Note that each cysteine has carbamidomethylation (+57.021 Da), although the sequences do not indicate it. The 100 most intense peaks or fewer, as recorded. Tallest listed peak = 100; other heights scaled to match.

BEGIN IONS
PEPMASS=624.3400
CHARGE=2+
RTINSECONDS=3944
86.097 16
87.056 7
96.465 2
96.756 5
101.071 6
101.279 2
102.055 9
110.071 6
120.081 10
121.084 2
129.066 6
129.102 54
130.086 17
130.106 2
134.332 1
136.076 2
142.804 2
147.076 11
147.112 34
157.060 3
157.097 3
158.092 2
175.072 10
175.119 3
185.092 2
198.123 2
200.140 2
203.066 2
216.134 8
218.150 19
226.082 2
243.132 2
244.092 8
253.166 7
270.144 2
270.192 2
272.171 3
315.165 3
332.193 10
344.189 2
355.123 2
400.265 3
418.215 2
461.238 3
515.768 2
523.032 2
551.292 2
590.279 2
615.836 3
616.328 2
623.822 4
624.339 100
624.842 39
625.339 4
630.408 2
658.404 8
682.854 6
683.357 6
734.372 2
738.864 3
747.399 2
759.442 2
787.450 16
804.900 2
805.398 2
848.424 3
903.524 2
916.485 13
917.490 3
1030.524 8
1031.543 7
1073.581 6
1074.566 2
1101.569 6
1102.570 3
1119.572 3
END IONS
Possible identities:
1) IRQFIEENAK, probability 0.99
Calculated mass: 1246.6670 Da
Precursor mass error: -1.2 ppm
Matched intensity: 76%
Bond coverage: 6 of 9
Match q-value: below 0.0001
From protein: phosphoenolpyruvate carboxykinase (GTP) (TRIADDRAFT_49773, B3RIR2)
Order not shown by the fragments: I1-R2, Q3-I5
Peak labels: 86.097: immonium L/I | 87.056: immonium N | 101.071: immonium Q | 102.055: immonium E | 120.081: immonium F | 121.084: immonium F isotope | 129.102: y1-H2O | 130.086: y1-NH3 | 130.106: y1-H2O isotope | 147.112: y1 | 200.140: y2-H2O | 218.150: y2 | 226.082: internal EN-H2O | 243.132: internal IE | 244.092: internal EN | 253.166: b2-NH3 | 270.192: b2 | 315.165: y3-NH3 | 332.193: y3 | 461.238: y4 | 515.768: b8++ | 551.292: b9++ | 590.279: y5 | 615.836: precursor-NH3++ | 624.339: precursor++ | 624.842: precursor++ isotope | 625.339: precursor++ 2nd isotope | 630.408: a5 | 658.404: b5 | 787.450: b6 | 916.485: b7 | 917.490: b7 isotope | 1030.524: b8 | 1073.581: a9 | 1101.569: b9 | 1102.570: b9 isotope

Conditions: Organism of origin: Trichoplax sp. H2. Sample conditions: material: whole animals. Protein cleavage by trypsin. Data were collected with HCD fragmentation on Q Exactive.